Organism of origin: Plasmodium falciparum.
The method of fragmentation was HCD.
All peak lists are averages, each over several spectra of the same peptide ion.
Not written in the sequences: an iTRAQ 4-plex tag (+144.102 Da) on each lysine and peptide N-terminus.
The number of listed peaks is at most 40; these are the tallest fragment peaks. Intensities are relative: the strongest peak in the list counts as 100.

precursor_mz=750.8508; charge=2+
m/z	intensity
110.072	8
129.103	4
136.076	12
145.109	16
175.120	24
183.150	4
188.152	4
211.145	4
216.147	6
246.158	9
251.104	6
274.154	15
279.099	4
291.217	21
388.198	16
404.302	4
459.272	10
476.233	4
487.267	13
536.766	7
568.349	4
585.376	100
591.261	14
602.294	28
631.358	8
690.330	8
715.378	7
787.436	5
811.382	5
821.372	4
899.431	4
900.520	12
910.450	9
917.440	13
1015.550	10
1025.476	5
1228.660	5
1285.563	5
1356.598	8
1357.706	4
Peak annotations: [(175.120, "y1"), (811.382, "y6"), (910.450, "y7"), (1025.476, "y8"), (1285.563, "y10"), (216.147, "b1"), (476.233, "b3"), (591.261, "b4"), (690.330, "b5"), (821.372, "b6"), (188.152, "a1"), (136.076, "immonium Y"), (145.109, "whole tag")]
Leading candidate: AMEDVMVQYDR (high, 99%)
Modified residues: only the fixed ones
Chemical formula: C60[13C]3H101N16[15N]O21S2
Theoretical neutral mass: 1499.6870 Da
Share of listed intensity explained: 26%
Bond coverage: 6 of 10